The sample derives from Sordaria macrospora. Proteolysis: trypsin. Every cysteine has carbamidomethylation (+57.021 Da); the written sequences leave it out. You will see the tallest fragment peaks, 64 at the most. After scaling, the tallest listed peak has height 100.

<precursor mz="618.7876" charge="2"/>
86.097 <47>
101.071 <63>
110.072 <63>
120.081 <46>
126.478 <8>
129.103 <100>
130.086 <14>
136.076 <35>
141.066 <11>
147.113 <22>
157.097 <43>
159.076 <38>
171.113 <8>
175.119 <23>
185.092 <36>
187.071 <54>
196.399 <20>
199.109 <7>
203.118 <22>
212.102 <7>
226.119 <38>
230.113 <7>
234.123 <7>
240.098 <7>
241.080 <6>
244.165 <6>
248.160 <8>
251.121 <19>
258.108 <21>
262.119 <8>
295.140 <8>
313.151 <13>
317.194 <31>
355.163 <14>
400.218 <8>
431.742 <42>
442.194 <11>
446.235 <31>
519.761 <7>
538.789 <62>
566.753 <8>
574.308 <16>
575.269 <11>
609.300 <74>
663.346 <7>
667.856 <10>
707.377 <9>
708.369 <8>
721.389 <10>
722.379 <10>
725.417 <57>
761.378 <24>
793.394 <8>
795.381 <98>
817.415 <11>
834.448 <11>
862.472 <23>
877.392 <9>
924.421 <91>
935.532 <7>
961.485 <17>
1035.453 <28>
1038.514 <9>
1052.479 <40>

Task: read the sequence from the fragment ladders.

The uncharged mass of the precursor at m/z 618.7876 (2+) is 1235.561 Da.

y ladder, read from the C-terminal end, beginning with water plus a proton (19.018):
y1 175.119: +156.101 = R
y3 317.194: +142.075 = maybe A + A
y4 446.235: +129.041 = E
y5 609.300: +163.065 = Y
y6 795.381: +186.081 = W
y7 924.421: +129.040 = E
y8 1052.479: +128.058 = Q
Difference between MH+ and the last y ion: 184.09 = a gap that may be P + S (this step gives no order)

b ladder, read from the N-terminal end, beginning with a proton (1.007):
b2 185.092: +184.085 = a gap that may be P + S (this step gives no order)
b3 313.151: +128.059 = Q
b4 442.194: +129.043 = E

Sequence with mass gaps: [184.085]QEWYE[142.075]R.

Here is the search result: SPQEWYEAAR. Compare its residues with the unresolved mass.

SP accounts for the 184.085 gap (calc. 184.085).
AA accounts for the 142.075 gap (calc. 142.074).
The peptide's calculated mass is 1235.557 Da.

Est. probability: 0.99
Ion assignments: 101.071: imm Q; 136.076: imm Y; 157.097: a2; 175.119: y1; 185.092: b2; 295.140: b3-H2O; 313.151: b3; 317.194: y3; 355.163: int PQE; 442.194: b4; 446.235: y4; 566.753: y9-NH3++; 575.269: y9++; 609.300: y5; 795.381: y6; 924.421: y7; 1035.453: y8-NH3; 1052.479: y8